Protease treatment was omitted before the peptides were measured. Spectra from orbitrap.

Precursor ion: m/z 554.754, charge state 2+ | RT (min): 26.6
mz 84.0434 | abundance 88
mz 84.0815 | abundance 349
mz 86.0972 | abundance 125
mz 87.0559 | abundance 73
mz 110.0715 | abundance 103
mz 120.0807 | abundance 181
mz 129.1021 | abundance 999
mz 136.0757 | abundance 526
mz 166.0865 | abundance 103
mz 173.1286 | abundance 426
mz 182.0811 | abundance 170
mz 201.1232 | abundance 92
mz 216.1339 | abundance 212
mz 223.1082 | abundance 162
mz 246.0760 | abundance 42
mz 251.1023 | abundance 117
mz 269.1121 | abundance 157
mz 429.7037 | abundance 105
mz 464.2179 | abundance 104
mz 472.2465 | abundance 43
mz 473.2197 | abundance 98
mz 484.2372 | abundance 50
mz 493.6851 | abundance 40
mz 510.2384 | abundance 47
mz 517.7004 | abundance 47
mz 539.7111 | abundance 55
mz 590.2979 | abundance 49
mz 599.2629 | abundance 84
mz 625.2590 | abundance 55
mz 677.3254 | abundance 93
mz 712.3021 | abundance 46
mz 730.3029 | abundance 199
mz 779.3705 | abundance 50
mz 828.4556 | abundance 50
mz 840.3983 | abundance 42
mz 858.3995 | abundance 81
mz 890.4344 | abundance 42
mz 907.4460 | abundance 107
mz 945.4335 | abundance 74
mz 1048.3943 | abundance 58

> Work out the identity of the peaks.
y1 at 182.0811, y2 at 269.1121, y4 at 484.2372, y5 at 599.2629, y6 at 730.3029, y7 at 858.3995, y7(2+) at 429.7037, y8 at 945.4335, y8(2+) at 473.2197, b2 at 251.1023, b4 at 510.2384, b5 at 625.2590, b6 at 712.3021, b7 at 840.3983, b8(2+) at 464.2179, a2 at 223.1082, imm(K-NH3) at 84.0815, imm(Y) at 136.0757

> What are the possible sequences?
YSKMDSKSY
Certainty: confident, 99%
Next best: none

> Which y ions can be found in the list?
y1, y2, y4, y5, y6, y7 and y8.